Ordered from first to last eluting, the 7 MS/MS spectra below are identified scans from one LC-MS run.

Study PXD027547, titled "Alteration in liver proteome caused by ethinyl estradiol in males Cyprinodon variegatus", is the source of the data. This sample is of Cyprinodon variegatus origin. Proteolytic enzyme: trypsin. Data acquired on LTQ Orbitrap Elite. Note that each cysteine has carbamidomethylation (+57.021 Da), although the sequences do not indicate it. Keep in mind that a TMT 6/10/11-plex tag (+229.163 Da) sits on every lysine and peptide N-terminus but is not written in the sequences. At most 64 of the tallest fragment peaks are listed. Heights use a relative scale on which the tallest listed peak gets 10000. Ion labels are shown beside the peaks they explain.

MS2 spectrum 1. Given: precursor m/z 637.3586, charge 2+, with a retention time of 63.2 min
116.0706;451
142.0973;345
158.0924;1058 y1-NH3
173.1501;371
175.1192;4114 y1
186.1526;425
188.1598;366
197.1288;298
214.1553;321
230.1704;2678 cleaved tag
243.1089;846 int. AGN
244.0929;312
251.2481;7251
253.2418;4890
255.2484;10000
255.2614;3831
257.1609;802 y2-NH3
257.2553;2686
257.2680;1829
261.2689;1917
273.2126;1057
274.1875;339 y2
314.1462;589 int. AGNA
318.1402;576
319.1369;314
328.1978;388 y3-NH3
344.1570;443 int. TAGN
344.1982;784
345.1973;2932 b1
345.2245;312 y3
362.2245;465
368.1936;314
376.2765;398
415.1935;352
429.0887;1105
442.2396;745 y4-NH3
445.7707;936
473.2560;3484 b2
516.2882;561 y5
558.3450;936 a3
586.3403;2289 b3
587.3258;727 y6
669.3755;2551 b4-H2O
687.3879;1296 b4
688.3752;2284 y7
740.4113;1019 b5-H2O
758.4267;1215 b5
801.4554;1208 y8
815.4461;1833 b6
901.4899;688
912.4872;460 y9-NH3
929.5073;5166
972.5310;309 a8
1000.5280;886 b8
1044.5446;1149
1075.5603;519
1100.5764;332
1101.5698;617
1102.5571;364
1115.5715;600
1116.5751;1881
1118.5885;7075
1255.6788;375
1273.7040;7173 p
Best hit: DQITAGNAVR
Confidence in the match: 99%
Molecular formula: C50[13C]4H93N16[15N]O18; Theoretical neutral mass: 1272.6989 Da; Backbone bonds with an ion: 9 of 9; Protein's organism: Cyprinodon variegatus

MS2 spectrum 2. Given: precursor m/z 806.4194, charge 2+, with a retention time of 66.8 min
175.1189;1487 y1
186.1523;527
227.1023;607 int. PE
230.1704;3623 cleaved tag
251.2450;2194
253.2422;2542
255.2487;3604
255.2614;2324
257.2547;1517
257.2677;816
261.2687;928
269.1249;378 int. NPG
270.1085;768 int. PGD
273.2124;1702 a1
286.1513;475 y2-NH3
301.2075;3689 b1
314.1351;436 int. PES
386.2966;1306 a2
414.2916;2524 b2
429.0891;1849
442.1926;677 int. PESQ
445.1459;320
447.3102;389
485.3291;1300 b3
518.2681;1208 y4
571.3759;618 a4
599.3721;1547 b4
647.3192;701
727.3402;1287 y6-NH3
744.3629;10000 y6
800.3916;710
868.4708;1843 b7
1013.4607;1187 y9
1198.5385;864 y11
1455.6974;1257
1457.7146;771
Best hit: AIANPGDPESQQR
Confidence in the match: 99%
Molecular formula: C64[13C]4H111N20[15N]O24; Theoretical neutral mass: 1610.8215 Da; Backbone bonds with an ion: 7 of 12; Protein's organism: Cyprinodon variegatus

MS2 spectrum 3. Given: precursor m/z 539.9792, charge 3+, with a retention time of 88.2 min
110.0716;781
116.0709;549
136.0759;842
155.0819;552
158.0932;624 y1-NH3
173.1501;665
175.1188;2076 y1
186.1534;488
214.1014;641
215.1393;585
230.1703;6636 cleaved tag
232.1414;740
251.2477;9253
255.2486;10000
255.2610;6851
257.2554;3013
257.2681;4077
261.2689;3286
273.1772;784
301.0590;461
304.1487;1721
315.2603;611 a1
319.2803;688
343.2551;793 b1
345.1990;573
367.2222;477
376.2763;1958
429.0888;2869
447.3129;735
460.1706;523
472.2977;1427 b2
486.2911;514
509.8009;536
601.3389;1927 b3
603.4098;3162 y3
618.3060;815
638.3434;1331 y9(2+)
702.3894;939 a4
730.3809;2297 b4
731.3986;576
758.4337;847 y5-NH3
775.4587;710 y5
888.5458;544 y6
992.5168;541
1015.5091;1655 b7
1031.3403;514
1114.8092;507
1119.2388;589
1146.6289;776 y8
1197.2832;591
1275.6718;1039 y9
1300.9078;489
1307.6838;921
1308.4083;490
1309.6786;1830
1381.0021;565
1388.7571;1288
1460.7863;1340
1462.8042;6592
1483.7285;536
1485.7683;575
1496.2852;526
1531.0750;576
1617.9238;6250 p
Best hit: IEEELGDKAR
Confidence in the match: 99%
Molecular formula: C64[13C]8H122N16[15N]2O23; Theoretical neutral mass: 1616.9139 Da; Backbone bonds with an ion: 7 of 9

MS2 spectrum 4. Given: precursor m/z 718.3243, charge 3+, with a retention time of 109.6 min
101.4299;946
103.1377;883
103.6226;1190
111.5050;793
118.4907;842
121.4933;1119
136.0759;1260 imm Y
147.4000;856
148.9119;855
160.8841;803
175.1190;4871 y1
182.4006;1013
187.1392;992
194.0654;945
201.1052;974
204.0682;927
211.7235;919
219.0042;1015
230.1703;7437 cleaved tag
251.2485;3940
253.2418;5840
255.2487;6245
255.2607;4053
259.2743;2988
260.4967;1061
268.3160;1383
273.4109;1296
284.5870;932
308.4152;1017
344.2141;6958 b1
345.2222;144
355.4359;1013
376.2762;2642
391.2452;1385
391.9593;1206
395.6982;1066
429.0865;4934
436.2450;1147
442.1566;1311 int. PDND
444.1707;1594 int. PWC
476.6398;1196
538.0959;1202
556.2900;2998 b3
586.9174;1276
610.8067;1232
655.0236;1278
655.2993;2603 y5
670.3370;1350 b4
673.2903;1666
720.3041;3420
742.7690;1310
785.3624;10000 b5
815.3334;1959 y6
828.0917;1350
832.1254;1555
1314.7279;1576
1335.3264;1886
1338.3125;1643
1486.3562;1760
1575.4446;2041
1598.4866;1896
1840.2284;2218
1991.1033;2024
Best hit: NPDNDVNGPWCYTTDR
Confidence in the match: 90%
Molecular formula: C88[13C]4H134N25[15N]O32S; Theoretical neutral mass: 2151.9483 Da; Backbone bonds with an ion: 7 of 15; Protein's organism: Cyprinodon variegatus

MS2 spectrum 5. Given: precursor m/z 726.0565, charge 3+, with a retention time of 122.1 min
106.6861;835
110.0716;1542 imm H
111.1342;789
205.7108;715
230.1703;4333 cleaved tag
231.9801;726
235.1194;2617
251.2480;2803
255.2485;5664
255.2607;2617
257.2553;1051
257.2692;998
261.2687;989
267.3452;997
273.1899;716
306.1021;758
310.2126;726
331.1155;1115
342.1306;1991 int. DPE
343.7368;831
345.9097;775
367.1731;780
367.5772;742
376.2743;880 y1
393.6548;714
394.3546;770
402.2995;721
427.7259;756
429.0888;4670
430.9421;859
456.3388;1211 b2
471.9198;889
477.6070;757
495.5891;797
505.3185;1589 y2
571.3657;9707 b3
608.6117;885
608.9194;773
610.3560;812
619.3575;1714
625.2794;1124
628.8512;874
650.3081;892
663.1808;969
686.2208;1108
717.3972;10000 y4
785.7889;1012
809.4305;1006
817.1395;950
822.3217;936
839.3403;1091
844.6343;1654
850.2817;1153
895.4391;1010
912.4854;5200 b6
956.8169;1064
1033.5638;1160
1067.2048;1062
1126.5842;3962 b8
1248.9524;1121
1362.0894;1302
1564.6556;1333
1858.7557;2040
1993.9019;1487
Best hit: LLDPEDVDVPHPDEK
Confidence in the match: 99%
Molecular formula: C91[13C]8H156N20[15N]2O32; Theoretical neutral mass: 2175.1465 Da; Backbone bonds with an ion: 7 of 14

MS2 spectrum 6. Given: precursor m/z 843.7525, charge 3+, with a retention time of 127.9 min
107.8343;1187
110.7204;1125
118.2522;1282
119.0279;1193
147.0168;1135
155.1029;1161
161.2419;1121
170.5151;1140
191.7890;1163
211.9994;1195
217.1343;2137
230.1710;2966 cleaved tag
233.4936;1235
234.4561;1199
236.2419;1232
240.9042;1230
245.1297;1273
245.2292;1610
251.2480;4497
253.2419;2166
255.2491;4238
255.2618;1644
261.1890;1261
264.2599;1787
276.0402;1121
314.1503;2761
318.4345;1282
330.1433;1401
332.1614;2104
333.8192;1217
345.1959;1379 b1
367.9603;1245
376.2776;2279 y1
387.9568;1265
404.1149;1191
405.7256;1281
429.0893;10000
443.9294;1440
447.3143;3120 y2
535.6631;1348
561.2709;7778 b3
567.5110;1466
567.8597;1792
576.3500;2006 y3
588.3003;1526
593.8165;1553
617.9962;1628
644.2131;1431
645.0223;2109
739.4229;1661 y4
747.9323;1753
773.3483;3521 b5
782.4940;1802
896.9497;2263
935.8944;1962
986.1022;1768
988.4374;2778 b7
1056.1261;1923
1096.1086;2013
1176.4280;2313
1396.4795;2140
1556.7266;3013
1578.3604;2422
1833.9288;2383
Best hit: DTDPDSQPFSLQETYEAK
Confidence in the match: 90%
Molecular formula: C105[13C]8H171N23[15N]2O40; Theoretical neutral mass: 2528.2324 Da; Backbone bonds with an ion: 8 of 17; Protein's organism: Cyprinodon variegatus

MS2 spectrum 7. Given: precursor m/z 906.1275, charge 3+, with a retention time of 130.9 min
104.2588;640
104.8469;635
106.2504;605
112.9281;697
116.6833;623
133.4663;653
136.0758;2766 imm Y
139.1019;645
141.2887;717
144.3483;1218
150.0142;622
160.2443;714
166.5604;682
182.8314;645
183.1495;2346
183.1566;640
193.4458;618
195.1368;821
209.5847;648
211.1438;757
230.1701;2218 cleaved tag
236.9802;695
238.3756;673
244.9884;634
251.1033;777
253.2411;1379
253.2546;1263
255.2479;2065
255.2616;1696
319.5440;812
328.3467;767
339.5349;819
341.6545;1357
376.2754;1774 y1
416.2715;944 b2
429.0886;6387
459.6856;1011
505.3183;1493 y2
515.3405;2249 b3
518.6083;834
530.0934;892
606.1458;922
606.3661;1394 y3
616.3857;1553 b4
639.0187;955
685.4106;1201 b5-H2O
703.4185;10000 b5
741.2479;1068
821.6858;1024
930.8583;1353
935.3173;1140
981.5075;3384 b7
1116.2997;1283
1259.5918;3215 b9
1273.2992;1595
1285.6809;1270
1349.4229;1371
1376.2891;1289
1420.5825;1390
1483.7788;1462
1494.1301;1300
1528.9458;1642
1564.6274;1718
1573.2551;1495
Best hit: SVVTSYDYDAPLTEAGDPTEK
Confidence in the match: 90%
Molecular formula: C114[13C]8H188N24[15N]2O43; Theoretical neutral mass: 2715.3533 Da; Backbone bonds with an ion: 9 of 20; Protein's organism: Cyprinodon variegatus